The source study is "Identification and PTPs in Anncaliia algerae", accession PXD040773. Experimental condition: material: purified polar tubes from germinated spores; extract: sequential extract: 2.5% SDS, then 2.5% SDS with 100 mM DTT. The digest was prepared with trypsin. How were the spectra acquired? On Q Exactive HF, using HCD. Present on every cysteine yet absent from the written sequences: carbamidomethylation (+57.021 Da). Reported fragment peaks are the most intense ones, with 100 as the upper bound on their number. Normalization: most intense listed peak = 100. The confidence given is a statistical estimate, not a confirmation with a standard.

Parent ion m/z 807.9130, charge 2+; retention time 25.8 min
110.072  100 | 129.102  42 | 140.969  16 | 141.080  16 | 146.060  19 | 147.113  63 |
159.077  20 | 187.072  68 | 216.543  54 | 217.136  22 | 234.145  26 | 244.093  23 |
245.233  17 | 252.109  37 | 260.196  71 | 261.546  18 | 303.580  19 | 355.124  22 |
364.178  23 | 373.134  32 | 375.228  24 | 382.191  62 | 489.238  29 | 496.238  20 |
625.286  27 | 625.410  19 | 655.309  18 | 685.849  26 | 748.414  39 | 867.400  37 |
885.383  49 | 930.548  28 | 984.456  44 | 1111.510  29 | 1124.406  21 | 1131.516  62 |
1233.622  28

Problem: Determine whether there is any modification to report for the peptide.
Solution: No, none to report.

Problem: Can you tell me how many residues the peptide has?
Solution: 13 residues.

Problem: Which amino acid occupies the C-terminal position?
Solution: It is lysine (K).

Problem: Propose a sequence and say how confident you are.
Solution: MIHNELEPIYDLK (99%)

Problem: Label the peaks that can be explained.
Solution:
147.113,y1
260.196,y2
375.228,y3
748.414,y6
1233.622,y10
685.849,y11^2+
382.191,b3
496.238,b4
625.286,b5
867.400,b7
129.102,y1-H2O
364.178,b3-H2O
217.136,a2
244.093,int. NE
252.109,int. HN
489.238,int. PIYD
110.072,immonium H